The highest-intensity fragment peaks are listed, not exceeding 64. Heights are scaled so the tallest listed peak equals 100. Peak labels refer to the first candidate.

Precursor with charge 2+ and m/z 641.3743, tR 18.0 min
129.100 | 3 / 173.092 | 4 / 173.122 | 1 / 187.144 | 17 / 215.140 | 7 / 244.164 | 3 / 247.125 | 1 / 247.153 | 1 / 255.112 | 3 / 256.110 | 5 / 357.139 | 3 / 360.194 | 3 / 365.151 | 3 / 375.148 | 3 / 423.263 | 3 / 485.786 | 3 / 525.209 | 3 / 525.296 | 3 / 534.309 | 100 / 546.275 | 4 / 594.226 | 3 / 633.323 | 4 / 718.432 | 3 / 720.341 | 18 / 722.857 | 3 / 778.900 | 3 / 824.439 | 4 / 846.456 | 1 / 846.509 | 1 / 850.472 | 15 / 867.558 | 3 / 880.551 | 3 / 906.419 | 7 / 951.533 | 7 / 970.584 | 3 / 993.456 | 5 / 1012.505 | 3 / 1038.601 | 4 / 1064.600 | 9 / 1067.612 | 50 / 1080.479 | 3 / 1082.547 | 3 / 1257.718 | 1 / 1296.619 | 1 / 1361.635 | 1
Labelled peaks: y2 +PK (244.164), y8^2+ (485.786), y9 +P (1067.612), y9^2+ (534.309), b2 +TI (215.140), b9 (1038.601), y9-H2O^2+ (525.296), a2 (187.144)
Peptide matches:
#1 TIPDIQKELPK [55%]
Precursor neutral mass: 1280.734 Da

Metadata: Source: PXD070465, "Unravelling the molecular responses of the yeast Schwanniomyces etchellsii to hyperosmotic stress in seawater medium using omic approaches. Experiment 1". Recorded for this sample: organism: Schwanniomyces etchellsii; strain: CECT 11406; material: yeast cells. Digestion: trypsin. Spectra were acquired on TripleTOF 6600+.